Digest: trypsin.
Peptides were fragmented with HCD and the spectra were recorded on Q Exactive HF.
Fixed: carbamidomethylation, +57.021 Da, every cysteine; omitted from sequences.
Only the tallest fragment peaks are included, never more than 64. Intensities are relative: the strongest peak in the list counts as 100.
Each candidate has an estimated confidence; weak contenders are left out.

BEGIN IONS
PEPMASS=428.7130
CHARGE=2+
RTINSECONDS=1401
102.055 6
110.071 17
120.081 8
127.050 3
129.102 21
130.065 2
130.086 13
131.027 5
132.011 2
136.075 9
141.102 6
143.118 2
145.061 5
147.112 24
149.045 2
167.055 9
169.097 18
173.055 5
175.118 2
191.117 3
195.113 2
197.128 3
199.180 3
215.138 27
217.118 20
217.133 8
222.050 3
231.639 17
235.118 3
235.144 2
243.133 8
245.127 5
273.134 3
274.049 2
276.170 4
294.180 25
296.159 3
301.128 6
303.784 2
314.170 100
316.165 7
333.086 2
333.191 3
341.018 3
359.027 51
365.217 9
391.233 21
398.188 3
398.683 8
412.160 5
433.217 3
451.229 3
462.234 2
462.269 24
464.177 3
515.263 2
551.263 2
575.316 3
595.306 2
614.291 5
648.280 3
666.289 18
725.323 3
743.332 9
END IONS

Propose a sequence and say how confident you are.
IEYHPPT
Est. probability: 99%

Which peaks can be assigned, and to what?
| m/z | ion |
|---|---|
| 102.055 | y1-H2O |
| 110.071 | imm H |
| 136.075 | imm Y |
| 215.138 | a2 |
| 217.118 | y2 |
| 243.133 | b2 |
| 296.159 | y3-H2O |
| 314.170 | y3 |
| 433.217 | y4-H2O |
| 451.229 | y4 |
| 614.291 | y5 |
| 725.323 | y6-H2O |
| 743.332 | y6 |

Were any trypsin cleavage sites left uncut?
None were missed.